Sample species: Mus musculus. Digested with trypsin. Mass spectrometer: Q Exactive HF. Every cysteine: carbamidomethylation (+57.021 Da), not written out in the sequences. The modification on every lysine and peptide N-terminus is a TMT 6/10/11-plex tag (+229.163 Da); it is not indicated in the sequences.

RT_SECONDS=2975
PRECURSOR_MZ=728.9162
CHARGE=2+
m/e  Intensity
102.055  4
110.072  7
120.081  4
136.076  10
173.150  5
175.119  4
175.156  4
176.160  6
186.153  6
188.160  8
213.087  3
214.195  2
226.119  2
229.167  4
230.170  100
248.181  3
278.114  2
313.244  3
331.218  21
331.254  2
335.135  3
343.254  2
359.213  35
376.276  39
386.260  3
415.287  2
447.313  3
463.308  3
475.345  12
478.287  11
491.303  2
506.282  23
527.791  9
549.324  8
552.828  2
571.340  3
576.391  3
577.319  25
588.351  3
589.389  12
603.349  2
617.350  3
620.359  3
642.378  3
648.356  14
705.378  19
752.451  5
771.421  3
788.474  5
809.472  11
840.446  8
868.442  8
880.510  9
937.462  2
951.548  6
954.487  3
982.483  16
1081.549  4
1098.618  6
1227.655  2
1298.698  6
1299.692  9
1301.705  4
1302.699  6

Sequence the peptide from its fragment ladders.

Precursor m/z = 728.9162, charge = 2+, neutral mass = 1455.818 Da.

y series from the C-terminal end, starting value H2O + H+ (19.018):
y1 376.276: +357.258 = K(+229.16)
y2 475.345: +99.069 = V
y3 589.389: +114.044 = N
y4 752.451: +163.062 = Y
y5 809.472: +57.021 = G
y6 880.510: +71.038 = A
y7 951.548: +71.038 = A
y8 1098.618: +147.070 = F
Last y ion to whole peptide (MH+): 358.21 = E with the terminal +229.16

b series, read from the N-terminus, starting from a proton (1.007):
b1 359.213: +358.206 = E with the terminal +229.16
b2 506.282: +147.069 = F
b3 577.319: +71.037 = A
b4 648.356: +71.037 = A
b5 705.378: +57.022 = G
b6 868.442: +163.064 = Y
b7 982.483: +114.041 = N
b8 1081.549: +99.066 = V
How far from the last b ion to MH+ minus water? 357.27 = K(+229.16)

The match is EFAAGYNVK (calculated mass 1455.813 Da).

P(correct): 0.99
Peak labels: 230.170 whole tag | 376.276 y1 | 359.213 b1 | 577.319 b3 | 506.282 b2 | 331.218 a1 | 705.378 b5 | 982.483 b7 | 648.356 b4 | 589.389 y3 | 475.345 y2 | 809.472 y5 | 478.287 a2 | 136.076 imm(Y) | 880.510 y6 | 549.324 a3 | 840.446 a6 | 868.442 b6 | 1098.618 y8 | 951.548 y7 | 752.451 y4 | 1081.549 b8 | 102.055 imm(E) | 120.081 imm(F) | 954.487 a7 | 335.135 int GYN | 620.359 a4 | 278.114 int YN